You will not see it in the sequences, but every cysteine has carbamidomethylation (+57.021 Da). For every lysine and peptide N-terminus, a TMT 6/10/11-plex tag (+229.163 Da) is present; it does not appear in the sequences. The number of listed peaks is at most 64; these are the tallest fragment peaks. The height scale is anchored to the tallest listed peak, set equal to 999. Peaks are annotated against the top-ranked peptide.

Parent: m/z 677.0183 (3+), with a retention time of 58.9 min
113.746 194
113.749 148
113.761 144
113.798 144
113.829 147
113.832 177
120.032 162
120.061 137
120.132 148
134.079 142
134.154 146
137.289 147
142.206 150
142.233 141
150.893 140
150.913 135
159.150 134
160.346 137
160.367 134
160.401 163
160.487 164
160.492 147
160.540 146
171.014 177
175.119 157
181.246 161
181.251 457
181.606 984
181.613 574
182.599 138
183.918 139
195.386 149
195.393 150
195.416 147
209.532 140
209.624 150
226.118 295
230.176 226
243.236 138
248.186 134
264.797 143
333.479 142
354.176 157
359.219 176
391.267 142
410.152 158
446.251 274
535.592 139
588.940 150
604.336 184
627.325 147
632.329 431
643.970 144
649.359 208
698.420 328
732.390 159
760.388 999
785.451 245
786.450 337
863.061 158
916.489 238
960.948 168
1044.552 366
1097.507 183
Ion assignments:
m/z 175.119: y1
m/z 354.176: internal QPQ
m/z 359.219: b1
m/z 446.251: b2
m/z 604.336: a3
m/z 632.329: b3
m/z 698.420: y6
m/z 732.390: a4
m/z 760.388: b4
m/z 785.451: y7
m/z 916.489: y8
m/z 1044.552: y9
Call: ESWQPQQMSPLALER, probability 0.99
Share of listed intensity explained: 27%
Protein match: Formate-dependent phosphoribosylglycinamide formyltransferase (purT, Q8XCJ9)
Location: 232-246
Precursor neutral mass: 2028.033 Da

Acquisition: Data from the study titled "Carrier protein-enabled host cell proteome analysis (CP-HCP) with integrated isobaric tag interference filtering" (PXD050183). The sample derives from Escherichia coli. Conditions of this sample: strain: DH5-alpha; material: cell lysate digest; medium: LB broth. Proteolysis was carried out with trypsin. Fragmentation was carried out by HCD, with Orbitrap Fusion as the instrument.